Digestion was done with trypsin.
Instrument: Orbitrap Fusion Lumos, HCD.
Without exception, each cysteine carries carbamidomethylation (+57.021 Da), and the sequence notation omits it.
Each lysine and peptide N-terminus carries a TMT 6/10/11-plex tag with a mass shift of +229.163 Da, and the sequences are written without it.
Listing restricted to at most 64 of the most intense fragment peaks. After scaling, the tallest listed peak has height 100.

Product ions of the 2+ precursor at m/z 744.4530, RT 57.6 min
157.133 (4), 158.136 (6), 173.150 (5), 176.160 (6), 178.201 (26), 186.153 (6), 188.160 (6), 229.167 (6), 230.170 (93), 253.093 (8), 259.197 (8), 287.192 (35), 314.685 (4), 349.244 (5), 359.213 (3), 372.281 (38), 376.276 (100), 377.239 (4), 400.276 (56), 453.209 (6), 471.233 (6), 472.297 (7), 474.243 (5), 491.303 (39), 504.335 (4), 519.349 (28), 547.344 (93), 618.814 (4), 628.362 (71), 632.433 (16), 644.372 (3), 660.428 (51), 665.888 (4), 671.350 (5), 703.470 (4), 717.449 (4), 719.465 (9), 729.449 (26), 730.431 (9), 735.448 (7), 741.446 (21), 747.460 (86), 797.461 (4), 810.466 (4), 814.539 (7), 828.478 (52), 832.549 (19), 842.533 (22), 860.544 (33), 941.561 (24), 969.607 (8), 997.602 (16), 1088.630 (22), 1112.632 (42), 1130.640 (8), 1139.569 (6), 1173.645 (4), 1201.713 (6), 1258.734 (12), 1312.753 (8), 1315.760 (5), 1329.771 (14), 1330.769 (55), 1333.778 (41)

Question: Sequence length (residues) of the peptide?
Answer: Length: 9 residues.

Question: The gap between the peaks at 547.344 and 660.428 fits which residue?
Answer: Subtraction gives 113.084, which matches the residue mass of leucine or isoleucine (L/I) (113.084).

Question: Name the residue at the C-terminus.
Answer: The residue is lysine (K).

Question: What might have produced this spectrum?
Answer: GLFISIHDK, 99%

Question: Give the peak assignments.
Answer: [(376.28, "y1 +K"), (491.30, "y2 +D"), (628.36, "y3 +H"), (741.45, "y4 +I"), (828.48, "y5 +S"), (941.56, "y6 +I"), (1088.63, "y7 +F"), (1201.71, "y8 +L"), (287.19, "b1 +G"), (400.28, "b2 +L"), (547.34, "b3 +F"), (660.43, "b4 +I"), (747.46, "b5 +S"), (860.54, "b6 +I"), (997.60, "b7 +H"), (1112.63, "b8 +D"), (810.47, "y5-H2O"), (729.45, "b5-H2O"), (842.53, "b6-H2O"), (259.20, "a1"), (372.28, "a2"), (519.35, "a3"), (632.43, "a4"), (719.47, "a5"), (832.55, "a6"), (969.61, "a7"), (735.45, "precursor-H2O++"), (253.09, "int HD"), (453.21, "int SIHD"), (230.17, "tag ion")]

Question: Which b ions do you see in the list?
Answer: b1, b2, b3, b4, b5, b6, b7 and b8.

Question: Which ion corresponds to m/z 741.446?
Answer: The m/z 741.446 peak is y4, meaning the last 4 residues (IHDK), charge 1+.